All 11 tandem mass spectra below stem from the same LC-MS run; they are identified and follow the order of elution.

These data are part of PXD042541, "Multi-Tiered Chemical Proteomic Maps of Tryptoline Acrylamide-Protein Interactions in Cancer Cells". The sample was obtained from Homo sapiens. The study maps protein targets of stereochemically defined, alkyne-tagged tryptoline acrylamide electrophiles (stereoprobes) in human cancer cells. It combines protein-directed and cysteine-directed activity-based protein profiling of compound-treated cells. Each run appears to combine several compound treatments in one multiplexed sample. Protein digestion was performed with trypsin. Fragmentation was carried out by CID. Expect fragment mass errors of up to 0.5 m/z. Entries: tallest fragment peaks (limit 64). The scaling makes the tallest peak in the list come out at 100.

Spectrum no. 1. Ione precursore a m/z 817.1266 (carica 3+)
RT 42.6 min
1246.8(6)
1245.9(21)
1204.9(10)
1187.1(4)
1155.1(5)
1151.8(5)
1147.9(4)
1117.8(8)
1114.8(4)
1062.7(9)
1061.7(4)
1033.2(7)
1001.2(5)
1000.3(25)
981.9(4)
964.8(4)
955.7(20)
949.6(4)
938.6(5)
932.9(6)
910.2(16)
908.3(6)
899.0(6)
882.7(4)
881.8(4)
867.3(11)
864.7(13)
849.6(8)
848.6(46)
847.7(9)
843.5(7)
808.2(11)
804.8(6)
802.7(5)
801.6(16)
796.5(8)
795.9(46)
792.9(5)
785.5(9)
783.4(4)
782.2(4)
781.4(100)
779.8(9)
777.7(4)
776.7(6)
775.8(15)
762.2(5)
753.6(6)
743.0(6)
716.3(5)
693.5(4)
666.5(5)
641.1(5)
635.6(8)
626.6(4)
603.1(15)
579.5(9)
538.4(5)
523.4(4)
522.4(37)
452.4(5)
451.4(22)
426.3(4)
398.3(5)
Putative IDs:
  (tmtpro)-AQASSVPTAQPQAEGSLAK(tmtpro), highly likely, 90%
Annotated peaks:
  848.6 b6
  522.4 y2
  1000.3 b18++
  451.4 y1
  1245.9 b10
  955.7 b17-H2O++
  801.6 y13++
  603.1 y9++
  864.7 b15++
  1204.9 y9
  779.8 y5
  635.6 y3
  849.6 b6 13C
  1117.8 b9
  1246.8 b10 13C
  452.4 y1 13C
  523.4 y2 13C

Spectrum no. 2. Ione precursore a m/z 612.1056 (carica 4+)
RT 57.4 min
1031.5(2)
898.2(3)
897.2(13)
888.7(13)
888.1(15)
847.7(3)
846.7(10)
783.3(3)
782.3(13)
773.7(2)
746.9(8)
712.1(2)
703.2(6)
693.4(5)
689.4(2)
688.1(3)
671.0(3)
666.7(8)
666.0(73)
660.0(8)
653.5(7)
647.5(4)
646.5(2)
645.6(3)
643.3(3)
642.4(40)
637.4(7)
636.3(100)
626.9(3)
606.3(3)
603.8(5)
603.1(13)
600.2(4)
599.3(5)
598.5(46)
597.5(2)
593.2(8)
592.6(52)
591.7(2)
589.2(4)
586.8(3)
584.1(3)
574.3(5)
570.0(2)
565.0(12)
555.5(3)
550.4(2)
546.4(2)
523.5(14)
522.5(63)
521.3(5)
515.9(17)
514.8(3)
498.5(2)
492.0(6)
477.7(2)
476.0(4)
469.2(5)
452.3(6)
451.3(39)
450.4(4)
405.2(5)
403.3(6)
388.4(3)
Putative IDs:
  (tmtpro)-VK(tmtpro)NPEDLSAETMAK(tmtpro), almost certain, 99%
Annotated peaks:
  522.5 y2
  451.3 y1
  888.1 b11-H2O++
  523.5 y2 13C
  897.2 b11++
  782.3 b9++
  846.7 b10++
  653.5 y3
  452.3 y1 13C

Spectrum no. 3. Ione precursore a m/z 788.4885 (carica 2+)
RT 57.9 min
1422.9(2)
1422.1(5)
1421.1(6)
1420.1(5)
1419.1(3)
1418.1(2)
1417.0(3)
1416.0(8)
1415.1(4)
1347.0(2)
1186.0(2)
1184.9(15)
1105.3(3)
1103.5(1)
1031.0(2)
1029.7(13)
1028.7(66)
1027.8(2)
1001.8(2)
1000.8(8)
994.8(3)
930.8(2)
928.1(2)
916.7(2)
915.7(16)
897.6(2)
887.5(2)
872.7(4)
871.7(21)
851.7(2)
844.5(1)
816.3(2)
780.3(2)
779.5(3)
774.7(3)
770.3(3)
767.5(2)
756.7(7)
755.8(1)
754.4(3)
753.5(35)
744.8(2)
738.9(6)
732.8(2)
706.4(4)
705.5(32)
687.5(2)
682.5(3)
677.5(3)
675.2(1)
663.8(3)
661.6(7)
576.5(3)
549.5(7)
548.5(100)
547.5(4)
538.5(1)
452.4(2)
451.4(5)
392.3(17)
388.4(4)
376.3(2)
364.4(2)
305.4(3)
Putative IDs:
  (tmtpro)-SPSEPLIPK(tmtpro), almost certain, 99%
Annotated peaks:
  548.5 y2 or a3
  1028.7 b7
  705.5 b4
  871.7 y5
  392.3 b1
  915.7 b6
  1184.9 y8
  1029.7 b7 13C
  1000.8 y6
  661.6 y3
  756.7 y4-H2O
  451.4 y1
  872.7 y5 13C
  706.4 b4 13C
  576.5 b3
  774.7 y4
  677.5 a4
  916.7 b6 13C
  1186.0 y8 13C
  1001.8 y6 13C
  687.5 b4-H2O
  364.4 a1
  452.4 y1 13C
  897.6 b6-H2O

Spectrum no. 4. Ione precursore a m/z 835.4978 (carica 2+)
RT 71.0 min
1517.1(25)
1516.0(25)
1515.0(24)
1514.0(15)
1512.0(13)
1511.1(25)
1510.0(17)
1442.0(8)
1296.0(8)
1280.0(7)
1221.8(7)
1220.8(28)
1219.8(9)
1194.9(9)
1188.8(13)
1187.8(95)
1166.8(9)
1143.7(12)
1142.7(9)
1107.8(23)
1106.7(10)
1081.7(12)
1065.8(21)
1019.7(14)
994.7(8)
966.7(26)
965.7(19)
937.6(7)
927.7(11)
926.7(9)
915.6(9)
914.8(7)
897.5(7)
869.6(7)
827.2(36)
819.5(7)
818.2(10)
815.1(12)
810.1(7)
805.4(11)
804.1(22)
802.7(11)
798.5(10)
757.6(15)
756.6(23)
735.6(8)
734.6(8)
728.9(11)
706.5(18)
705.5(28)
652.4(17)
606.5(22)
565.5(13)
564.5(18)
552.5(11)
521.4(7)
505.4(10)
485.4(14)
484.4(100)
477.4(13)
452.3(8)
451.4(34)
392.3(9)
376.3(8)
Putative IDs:
  (tmtpro)-ATIDC(cam)AGILK(tmtpro), highly likely, 90%
Annotated peaks:
  451.4 y1
  705.5 b4
  965.7 y6
  564.5 y2
  477.4 b2
  805.4 y5
  1106.7 b8
  1219.8 b9
  734.6 y4
  376.3 b1
  452.3 y1 13C

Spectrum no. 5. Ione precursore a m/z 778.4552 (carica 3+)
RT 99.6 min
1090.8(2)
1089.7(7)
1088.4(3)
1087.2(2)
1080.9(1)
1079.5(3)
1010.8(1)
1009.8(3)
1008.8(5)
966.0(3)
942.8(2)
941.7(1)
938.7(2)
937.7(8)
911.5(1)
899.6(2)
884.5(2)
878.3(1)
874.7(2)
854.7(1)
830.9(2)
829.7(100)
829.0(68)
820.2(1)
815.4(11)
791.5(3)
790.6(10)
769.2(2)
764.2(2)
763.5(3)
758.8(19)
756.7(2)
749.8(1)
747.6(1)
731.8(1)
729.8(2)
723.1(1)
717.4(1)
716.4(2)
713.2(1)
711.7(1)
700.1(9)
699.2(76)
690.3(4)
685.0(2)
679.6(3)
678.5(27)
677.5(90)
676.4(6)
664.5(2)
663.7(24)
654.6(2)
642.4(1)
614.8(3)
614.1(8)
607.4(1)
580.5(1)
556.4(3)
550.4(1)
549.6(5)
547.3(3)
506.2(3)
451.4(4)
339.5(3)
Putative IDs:
  (tmtpro)-EAHGIVVTDVAFLPEK(tmtpro), almost certain, 99%
Annotated peaks:
  677.5 y3
  699.2 b11++
  829.0 b13++
  678.5 y3 13C
  663.7 b10++
  790.6 y4
  937.7 y5
  614.1 b9++
  1089.7 y7-H2O
  1008.8 y6
  451.4 y1
  791.5 y4 13C
  763.5 b12-H2O++
  339.5 y3++
  1009.8 y6 13C
  556.4 b8++
  938.7 y5 13C

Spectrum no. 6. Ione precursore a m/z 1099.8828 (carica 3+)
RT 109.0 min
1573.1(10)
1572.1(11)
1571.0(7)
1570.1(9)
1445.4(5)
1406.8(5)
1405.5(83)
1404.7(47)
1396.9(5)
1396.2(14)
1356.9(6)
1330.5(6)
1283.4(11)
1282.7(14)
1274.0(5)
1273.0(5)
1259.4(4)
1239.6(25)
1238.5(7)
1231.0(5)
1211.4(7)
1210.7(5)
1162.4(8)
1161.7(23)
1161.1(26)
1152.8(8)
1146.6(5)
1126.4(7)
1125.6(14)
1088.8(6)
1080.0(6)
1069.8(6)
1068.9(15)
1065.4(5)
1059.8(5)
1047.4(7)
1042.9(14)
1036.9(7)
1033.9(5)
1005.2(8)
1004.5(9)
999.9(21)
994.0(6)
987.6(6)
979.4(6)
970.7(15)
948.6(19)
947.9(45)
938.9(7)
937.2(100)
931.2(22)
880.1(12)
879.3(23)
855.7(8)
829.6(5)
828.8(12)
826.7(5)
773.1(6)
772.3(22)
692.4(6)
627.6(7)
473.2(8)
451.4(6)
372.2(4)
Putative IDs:
  (ac)-MESTPFSGVANQIHTLC(cam)ERPTYGEVK(tmtpro), highly likely, 90%
Annotated peaks:
  947.9 y13++
  1161.1 y17++
  879.3 b8
  772.3 y10++
  1282.7 y20++
  828.8 y11++
  1004.5 y14++
  473.2 b4-H2O
  1238.5 y19++
  627.6 y8++
  451.4 y1
  372.2 b3-H2O

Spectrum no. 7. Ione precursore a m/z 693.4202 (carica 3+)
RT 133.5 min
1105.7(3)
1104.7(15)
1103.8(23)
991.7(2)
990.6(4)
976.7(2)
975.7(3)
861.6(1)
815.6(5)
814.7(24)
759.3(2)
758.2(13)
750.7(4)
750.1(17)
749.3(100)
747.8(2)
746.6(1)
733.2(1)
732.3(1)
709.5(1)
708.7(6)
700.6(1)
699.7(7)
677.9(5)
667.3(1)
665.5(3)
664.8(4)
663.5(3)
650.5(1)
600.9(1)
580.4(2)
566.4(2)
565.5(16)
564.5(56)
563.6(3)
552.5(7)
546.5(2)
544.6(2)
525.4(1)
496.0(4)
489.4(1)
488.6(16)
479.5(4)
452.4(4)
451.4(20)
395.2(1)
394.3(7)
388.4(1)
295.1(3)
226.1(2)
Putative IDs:
  (tmtpro)-TNLLDELPQSVLK(tmtpro), almost certain, 99%
Annotated peaks:
  749.3 b11-H2O++
  564.5 y2
  814.7 b12++
  1103.8 b7
  451.4 y1
  565.5 y2 13C
  488.6 y6++
  1104.7 b7 13C
  758.2 b11++
  552.5 b7++
  708.7 b10++
  496.0 b6++
  479.5 y6-H2O++
  452.4 y1 13C
  990.6 b6
  663.5 y3
  975.7 y6
  976.7 y6 13C
  991.7 b6 13C
  746.6 b4

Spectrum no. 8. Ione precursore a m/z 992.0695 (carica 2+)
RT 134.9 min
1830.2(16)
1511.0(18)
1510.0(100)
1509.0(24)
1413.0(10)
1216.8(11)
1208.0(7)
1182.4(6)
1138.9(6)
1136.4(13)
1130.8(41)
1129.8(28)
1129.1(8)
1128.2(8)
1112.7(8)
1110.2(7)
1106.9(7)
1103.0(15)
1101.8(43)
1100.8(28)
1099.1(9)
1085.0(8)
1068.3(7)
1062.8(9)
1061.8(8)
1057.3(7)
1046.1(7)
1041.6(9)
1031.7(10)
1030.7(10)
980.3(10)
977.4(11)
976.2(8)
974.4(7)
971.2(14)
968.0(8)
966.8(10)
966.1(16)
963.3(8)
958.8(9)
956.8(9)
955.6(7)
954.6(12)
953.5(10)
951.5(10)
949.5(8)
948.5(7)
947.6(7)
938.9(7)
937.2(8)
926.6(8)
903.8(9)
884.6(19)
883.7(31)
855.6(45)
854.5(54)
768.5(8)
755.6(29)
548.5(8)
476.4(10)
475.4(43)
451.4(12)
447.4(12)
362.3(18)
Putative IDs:
  (tmtpro)-GLPPVDFVPPIGVESR, highly likely, 90%
Annotated peaks:
  854.5 y8
  475.4 b2
  1101.8 a8
  883.7 b6
  1129.8 b8
  1100.8 y10
  1509.0 y14
  884.6 b6 13C
  362.3 b1
  447.4 a2
  476.4 b2 13C
  1030.7 b7
  768.5 b5
  1112.7 b8-NH3

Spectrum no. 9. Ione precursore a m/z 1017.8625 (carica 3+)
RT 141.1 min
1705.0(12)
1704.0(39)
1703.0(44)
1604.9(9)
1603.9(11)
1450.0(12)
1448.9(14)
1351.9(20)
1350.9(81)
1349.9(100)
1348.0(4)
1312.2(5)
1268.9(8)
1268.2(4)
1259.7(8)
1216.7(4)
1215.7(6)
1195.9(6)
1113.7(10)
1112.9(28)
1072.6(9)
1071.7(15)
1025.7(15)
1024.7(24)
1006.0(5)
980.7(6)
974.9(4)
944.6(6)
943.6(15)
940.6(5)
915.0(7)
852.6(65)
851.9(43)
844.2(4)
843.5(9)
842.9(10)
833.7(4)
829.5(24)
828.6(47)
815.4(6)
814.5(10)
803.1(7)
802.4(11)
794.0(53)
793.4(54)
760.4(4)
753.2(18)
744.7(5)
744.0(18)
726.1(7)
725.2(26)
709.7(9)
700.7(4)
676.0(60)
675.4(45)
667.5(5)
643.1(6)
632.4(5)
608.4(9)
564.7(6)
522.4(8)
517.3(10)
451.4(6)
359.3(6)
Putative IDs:
  (tmtpro)-SQFFEQGSSDSVVPDLPVPTISAPSR, highly likely, 90%
Annotated peaks:
  1349.9 y13
  1350.9 y13 13C
  828.6 y8
  675.4 y13++
  1703.0 b13
  851.9 b13++
  1704.0 b13 13C
  1112.9 b18++
  725.2 y14++
  829.5 y8 13C
  1024.7 y10
  753.2 b11++
  1025.7 y10 13C
  943.6 b5
  1071.7 b6
  1448.9 y14
  1450.0 y14 13C
  1603.9 b12
  517.3 y5
  814.5 b4
  1072.6 b6 13C
  1604.9 b12 13C
  709.7 b10++
  608.4 b8++
  815.4 b4 13C
  1215.7 b8
  359.3 y3
  944.6 b5 13C
  667.5 b3
  1216.7 b8 13C
  1268.2 b21++

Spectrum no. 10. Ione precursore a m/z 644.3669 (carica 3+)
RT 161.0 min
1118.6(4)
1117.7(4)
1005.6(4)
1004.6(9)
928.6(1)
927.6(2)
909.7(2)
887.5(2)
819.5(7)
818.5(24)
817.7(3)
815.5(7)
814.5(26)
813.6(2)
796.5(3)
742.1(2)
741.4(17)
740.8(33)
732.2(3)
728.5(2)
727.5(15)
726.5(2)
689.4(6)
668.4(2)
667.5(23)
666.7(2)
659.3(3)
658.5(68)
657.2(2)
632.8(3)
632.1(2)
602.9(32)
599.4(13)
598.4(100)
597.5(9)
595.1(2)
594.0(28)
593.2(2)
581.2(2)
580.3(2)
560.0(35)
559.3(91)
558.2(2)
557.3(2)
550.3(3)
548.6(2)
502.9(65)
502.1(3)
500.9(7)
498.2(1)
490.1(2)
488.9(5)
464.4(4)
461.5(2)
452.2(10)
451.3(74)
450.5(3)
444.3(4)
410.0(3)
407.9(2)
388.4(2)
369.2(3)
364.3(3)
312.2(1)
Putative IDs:
  (tmtpro)-GVVEEWLSEFK(tmtpro), almost certain, 99%
Annotated peaks:
  598.4 y2
  559.3 b7++
  451.3 y1
  658.5 b9-H2O++
  502.9 b6++
  740.8 b10++
  602.9 b8++
  594.0 b8-H2O++
  814.5 y4
  818.5 b5
  667.5 b9++
  727.5 y3
  599.4 y2 13C
  452.2 y1 13C
  1004.6 b6
  815.5 y4 13C
  819.5 b5 13C
  689.4 b4
  1005.6 b6 13C
  1117.7 b7
  464.4 y5++
  796.5 y4-H2O
  410.0 b5++
  364.3 y3++
  557.3 y6++
  728.5 y3 13C
  927.6 y5

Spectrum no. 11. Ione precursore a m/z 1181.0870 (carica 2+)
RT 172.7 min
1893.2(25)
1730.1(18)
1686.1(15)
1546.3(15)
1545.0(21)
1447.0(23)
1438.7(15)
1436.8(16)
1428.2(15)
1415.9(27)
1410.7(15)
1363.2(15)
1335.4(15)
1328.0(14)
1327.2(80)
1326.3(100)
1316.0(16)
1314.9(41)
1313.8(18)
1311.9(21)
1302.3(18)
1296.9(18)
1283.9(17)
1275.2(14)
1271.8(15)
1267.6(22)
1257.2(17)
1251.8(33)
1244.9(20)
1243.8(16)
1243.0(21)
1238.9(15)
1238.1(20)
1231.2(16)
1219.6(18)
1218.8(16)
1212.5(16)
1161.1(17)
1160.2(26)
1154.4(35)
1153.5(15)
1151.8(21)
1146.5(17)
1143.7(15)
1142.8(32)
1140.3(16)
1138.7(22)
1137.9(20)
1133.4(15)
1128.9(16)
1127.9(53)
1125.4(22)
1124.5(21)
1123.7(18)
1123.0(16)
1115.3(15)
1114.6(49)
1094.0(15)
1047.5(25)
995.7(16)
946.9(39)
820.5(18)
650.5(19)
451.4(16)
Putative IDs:
  (tmtpro)-SVLEDFFTATEGQYQPQP, highly likely, 90%
Annotated peaks:
  1314.9 b9
  946.9 y8
  1142.8 b7
  1415.9 b10
  1893.2 b14
  1047.5 y9
  1545.0 b11
  1296.9 b9-H2O
  1730.1 b13
  820.5 a5
  1219.6 y11
  995.7 b6
  1316.0 b9 13C
  451.4 y4-H2O
  1143.7 b7 13C